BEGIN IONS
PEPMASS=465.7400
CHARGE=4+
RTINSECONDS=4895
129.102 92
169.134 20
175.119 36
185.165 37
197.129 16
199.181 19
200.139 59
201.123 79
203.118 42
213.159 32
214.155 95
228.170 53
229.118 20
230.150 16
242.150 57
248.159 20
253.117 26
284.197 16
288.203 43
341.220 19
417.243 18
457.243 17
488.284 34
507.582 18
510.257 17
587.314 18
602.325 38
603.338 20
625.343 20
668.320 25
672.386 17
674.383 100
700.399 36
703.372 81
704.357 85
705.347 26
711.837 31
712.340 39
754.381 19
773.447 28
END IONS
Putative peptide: [Carbamidomethyl]-AIVPSGASTGAHEAHELR - likely
Neutral mass: 1858.931 Da
Marked peaks: y1 = 175.119, y2 = 288.203, y3 = 417.243, y5 = 625.343, y6 = 754.381, y9++ = 510.257, y13++ = 668.320, y14++ = 711.837, b2 = 242.150, b3 = 341.220, a2 = 214.155, y14++ 13C = 712.340

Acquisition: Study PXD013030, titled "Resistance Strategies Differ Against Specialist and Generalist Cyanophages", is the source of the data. Recorded for this sample: organism: Synechococcus; treatment: cyanophage infection. Digestion protease: trypsin. The spectra come from Q Exactive, and fragmentation was by HCD.